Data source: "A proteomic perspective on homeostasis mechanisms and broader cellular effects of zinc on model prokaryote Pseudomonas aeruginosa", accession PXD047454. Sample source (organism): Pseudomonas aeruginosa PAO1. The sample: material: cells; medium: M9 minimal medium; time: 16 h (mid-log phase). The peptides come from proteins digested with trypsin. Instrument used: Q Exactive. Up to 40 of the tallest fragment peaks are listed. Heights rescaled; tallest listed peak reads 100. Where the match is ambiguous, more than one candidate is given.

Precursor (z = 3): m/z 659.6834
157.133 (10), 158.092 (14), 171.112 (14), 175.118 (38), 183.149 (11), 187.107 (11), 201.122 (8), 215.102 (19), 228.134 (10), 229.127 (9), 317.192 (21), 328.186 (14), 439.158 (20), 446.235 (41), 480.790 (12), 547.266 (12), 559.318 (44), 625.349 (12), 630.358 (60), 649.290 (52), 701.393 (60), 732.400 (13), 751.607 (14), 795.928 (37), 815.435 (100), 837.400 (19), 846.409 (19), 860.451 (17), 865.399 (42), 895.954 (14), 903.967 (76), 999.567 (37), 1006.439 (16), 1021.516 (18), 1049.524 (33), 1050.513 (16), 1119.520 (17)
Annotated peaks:
| m/z | ion |
|---|---|
| 175.118 | y1 +R |
| 317.192 | y3 +AA |
| 446.235 | y4 +E |
| 559.318 | y5 +I |
| 630.358 | y6 +A |
| 701.393 | y7 +A |
| 815.435 | y8 +N |
| 860.451 | y16++ |
| 903.967 | y17++ +S |
| 171.112 | b2 +GI |
| 865.399 | b8 |
| 1049.524 | b10 +LA |
| 158.092 | y1-NH3 |
| 229.127 | y2-NH3 |
| 837.400 | a8 |
| 201.122 | int. IS |
| 228.134 | int. NL |
Ranking:
1. GISEQTNLLALNAAIEAAR plus a sodium ion in place of a proton (+21.982 Da), site not determined (prob. 0.90)
Measured neutral mass: 1976.028 Da